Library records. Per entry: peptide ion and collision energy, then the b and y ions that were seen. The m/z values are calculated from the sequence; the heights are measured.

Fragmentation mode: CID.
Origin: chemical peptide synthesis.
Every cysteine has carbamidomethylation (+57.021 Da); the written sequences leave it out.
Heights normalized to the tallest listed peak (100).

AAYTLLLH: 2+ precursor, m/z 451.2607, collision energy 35
143.081 = 12 [b2]
156.077 = 23 [y1]
269.161 = 14 [y2]
306.145 = 16 [b3]
380.224 = 100 [y6++]
382.245 = 38 [y3]
407.193 = 23 [b4]
415.742 = 7 [y7++]
495.329 = 27 [y4]
520.277 = 21 [b5]
596.377 = 49 [y5]
633.361 = 11 [b6]
746.445 = 14 [b7]
759.440 = 74 [y6]
830.477 = 2 [y7]

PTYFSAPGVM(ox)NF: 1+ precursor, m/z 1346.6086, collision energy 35
427.165 = 1 [y3]
509.239 = 2 [b4]
667.309 = 3 [b6]
680.307 = 100 [y6]
751.344 = 13 [y7]
821.383 = 2 [b8]
838.376 = 3 [y8]
920.451 = 10 [b9]
985.445 = 4 [y9]
1067.487 = 6 [b10]
1148.508 = 2 [y10]
1181.530 = 4 [b11]

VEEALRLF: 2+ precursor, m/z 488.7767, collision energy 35
166.086 = 23 [y1]
229.118 = 96 [b2]
279.170 = 23 [y2]
349.695 = 5 [b6++]
358.161 = 17 [b3]
374.721 = 6 [y6++]
406.237 = 31 [b7++]
429.198 = 13 [b4]
435.271 = 22 [y3]
439.243 = 16 [y7++]
542.282 = 8 [b5]
548.355 = 23 [y4]
619.393 = 30 [y5]
698.383 = 29 [b6]
748.435 = 100 [y6]
811.467 = 31 [b7]
877.478 = 4 [y7]

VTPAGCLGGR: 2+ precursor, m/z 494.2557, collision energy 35
201.123 = 3 [b2]
369.213 = 1 [b4]
394.198 = 100 [y8++]
444.721 = 1 [y9++]
619.298 = 2 [y6]
787.388 = 12 [y8]

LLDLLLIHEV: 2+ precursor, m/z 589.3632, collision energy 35
227.175 = 18 [b2]
247.129 = 6 [y2]
342.202 = 33 [b3]
384.188 = 84 [y3]
455.286 = 37 [b4]
466.302 = 5 [b8++]
476.279 = 1 [y8++]
497.272 = 76 [y4]
530.824 = 26 [b9++]
532.821 = 1 [y9++]
568.370 = 73 [b5]
610.356 = 100 [y5]
681.455 = 70 [b6]
723.440 = 51 [y6]
794.539 = 54 [b7]
836.524 = 15 [y7]
931.598 = 27 [b8]
951.551 = 70 [y8]
1060.640 = 10 [b9]
1064.635 = 2 [y9]

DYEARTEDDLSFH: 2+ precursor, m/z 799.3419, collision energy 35
279.098 = 2 [b2]
303.145 = 13 [y2]
390.177 = 12 [y3]
408.140 = 2 [b3]
479.177 = 1 [b4]
503.261 = 32 [y4]
548.215 = 2 [b9++]
560.257 = 2 [y9++]
595.775 = 37 [y10++]
604.757 = 3 [b10++]
618.288 = 41 [y5]
635.278 = 6 [b5]
648.273 = 4 [b11++]
660.297 = 5 [y11++]
721.807 = 3 [b12++]
733.315 = 14 [y6]
736.326 = 2 [b6]
741.828 = 100 [y12++]
862.358 = 3 [y7]
865.369 = 17 [b7]
963.405 = 10 [y8]
980.396 = 80 [b8]
1095.422 = 75 [b9]
1119.506 = 3 [y9]
1190.544 = 4 [y10]
1208.507 = 28 [b10]
1295.539 = 28 [b11]
1319.586 = 1 [y11]
1442.607 = 90 [b12]